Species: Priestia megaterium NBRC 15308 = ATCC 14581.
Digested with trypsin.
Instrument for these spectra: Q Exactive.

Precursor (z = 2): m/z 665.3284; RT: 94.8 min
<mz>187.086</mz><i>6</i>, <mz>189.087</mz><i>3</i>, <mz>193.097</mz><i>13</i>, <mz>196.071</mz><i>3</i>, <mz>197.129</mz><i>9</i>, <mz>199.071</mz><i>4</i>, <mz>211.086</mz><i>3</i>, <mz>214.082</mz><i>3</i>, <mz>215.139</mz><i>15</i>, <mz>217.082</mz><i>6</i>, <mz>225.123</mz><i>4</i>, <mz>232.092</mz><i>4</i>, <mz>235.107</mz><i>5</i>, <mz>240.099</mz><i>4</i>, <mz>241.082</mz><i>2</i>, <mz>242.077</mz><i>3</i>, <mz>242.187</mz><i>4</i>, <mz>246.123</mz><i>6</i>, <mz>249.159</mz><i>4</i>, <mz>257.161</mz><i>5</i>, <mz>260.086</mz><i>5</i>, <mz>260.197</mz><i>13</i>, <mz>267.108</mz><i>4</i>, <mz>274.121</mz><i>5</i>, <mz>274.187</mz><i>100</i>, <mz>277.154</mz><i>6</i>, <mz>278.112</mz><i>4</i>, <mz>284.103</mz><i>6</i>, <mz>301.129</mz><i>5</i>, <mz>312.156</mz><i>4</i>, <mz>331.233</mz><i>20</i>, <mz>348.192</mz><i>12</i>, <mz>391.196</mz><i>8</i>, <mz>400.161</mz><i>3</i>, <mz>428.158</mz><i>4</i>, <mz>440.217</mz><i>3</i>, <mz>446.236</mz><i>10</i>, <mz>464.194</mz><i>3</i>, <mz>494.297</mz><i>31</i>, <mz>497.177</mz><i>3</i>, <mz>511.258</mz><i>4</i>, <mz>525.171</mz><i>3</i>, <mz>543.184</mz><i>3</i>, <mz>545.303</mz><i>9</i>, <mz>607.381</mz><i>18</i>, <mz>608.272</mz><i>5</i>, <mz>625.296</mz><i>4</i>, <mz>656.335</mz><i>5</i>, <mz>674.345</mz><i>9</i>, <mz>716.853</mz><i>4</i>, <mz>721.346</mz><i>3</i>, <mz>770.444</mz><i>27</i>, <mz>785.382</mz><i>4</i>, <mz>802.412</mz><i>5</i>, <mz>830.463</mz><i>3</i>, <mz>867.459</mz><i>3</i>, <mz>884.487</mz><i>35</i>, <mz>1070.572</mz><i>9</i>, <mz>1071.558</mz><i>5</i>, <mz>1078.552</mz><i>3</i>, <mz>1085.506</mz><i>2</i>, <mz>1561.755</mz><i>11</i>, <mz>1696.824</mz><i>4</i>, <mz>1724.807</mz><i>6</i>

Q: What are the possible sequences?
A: DGSWNYLYALK, 99%

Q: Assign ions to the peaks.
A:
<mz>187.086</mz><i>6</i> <unassigned>, <mz>189.087</mz><i>3</i> <unassigned>, <mz>193.097</mz><i>13</i> <unassigned>, <mz>196.071</mz><i>3</i> <unassigned>, <mz>197.129</mz><i>9</i> <unassigned>, <mz>199.071</mz><i>4</i> <unassigned>, <mz>211.086</mz><i>3</i> <unassigned>, <mz>214.082</mz><i>3</i> <unassigned>, <mz>215.139</mz><i>15</i> <unassigned>, <mz>217.082</mz><i>6</i> <unassigned>, <mz>225.123</mz><i>4</i> <unassigned>, <mz>232.092</mz><i>4</i> <a3>, <mz>235.107</mz><i>5</i> <unassigned>, <mz>240.099</mz><i>4</i> <unassigned>, <mz>241.082</mz><i>2</i> <unassigned>, <mz>242.077</mz><i>3</i> <b3-H2O>, <mz>242.187</mz><i>4</i> <y2-H2O>, <mz>246.123</mz><i>6</i> <unassigned>, <mz>249.159</mz><i>4</i> <unassigned>, <mz>257.161</mz><i>5</i> <unassigned>, <mz>260.086</mz><i>5</i> <b3>, <mz>260.197</mz><i>13</i> <y2>, <mz>267.108</mz><i>4</i> <unassigned>, <mz>274.121</mz><i>5</i> <unassigned>, <mz>274.187</mz><i>100</i> <unassigned>, <mz>277.154</mz><i>6</i> <unassigned>, <mz>278.112</mz><i>4</i> <unassigned>, <mz>284.103</mz><i>6</i> <unassigned>, <mz>301.129</mz><i>5</i> <unassigned>, <mz>312.156</mz><i>4</i> <unassigned>, <mz>331.233</mz><i>20</i> <y3>, <mz>348.192</mz><i>12</i> <int(LYA)>, <mz>391.196</mz><i>8</i> <int(NYL)>, <mz>400.161</mz><i>3</i> <unassigned>, <mz>428.158</mz><i>4</i> <b4-H2O>, <mz>440.217</mz><i>3</i> <int(YLY)>, <mz>446.236</mz><i>10</i> <unassigned>, <mz>464.194</mz><i>3</i> <int(WNY)>, <mz>494.297</mz><i>31</i> <y4>, <mz>497.177</mz><i>3</i> <unassigned>, <mz>511.258</mz><i>4</i> <int(YLYA)>, <mz>525.171</mz><i>3</i> <unassigned>, <mz>543.184</mz><i>3</i> <b5-NH3>, <mz>545.303</mz><i>9</i> <unassigned>, <mz>607.381</mz><i>18</i> <y5>, <mz>608.272</mz><i>5</i> <unassigned>, <mz>625.296</mz><i>4</i> <unassigned>, <mz>656.335</mz><i>5</i> <unassigned>, <mz>674.345</mz><i>9</i> <unassigned>, <mz>716.853</mz><i>4</i> <unassigned>, <mz>721.346</mz><i>3</i> <unassigned>, <mz>770.444</mz><i>27</i> <y6>, <mz>785.382</mz><i>4</i> <unassigned>, <mz>802.412</mz><i>5</i> <unassigned>, <mz>830.463</mz><i>3</i> <unassigned>, <mz>867.459</mz><i>3</i> <y7-NH3>, <mz>884.487</mz><i>35</i> <y7>, <mz>1070.572</mz><i>9</i> <y8>, <mz>1071.558</mz><i>5</i> <unassigned>, <mz>1078.552</mz><i>3</i> <unassigned>, <mz>1085.506</mz><i>2</i> <unassigned>, <mz>1561.755</mz><i>11</i> <unassigned>, <mz>1696.824</mz><i>4</i> <unassigned>, <mz>1724.807</mz><i>6</i> <unassigned>